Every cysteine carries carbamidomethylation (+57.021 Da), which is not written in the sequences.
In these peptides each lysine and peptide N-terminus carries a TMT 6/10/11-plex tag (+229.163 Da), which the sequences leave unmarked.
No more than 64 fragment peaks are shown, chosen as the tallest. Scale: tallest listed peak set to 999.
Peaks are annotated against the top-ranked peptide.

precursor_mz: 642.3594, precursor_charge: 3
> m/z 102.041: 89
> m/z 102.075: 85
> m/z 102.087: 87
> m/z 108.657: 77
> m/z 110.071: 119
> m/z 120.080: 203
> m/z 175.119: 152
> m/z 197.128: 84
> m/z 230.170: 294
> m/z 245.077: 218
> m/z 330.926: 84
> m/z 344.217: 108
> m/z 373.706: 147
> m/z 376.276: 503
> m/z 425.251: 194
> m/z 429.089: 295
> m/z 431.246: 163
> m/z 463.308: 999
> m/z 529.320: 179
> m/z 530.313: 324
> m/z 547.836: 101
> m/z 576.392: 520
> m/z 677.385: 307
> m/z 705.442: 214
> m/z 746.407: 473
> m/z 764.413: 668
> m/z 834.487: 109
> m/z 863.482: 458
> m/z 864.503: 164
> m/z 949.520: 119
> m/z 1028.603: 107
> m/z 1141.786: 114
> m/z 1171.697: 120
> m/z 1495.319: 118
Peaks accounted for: 376.276: y1 +K | 463.308: y2 +S | 576.392: y3 +I | 705.442: y4 +E | 834.487: y5 +E | 949.520: y6 +D | 344.217: b1 +N | 431.246: b2 +S | 530.313: b3 +V | 677.385: b4 +F | 764.413: b5 +S | 863.482: b6 +V | 746.407: b5-H2O | 245.077: DE internal | 120.080: Imm-F | 230.170: intact tag
Top hit: NSVFSVLDEEISK (99%)
Modified residues: only the fixed ones
Mass error: +0.2 ppm
Matched intensity: 71%
Species: Rattus norvegicus
Neutral mass: 1924.056 Da

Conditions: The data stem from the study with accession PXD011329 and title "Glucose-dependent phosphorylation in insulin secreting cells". Source species: Rattus norvegicus. Experimental condition: strain: INS-1E; material: cell lysate; medium: Krebs-Ringer bicarbonate HEPES buffer; multiplexed conditions: high glucose 16.7 mM and low glucose 2.5 mM at 5, 30 and 60 min. The proteins had been digested by trypsin. What were the spectra measured on? LTQ Orbitrap Elite.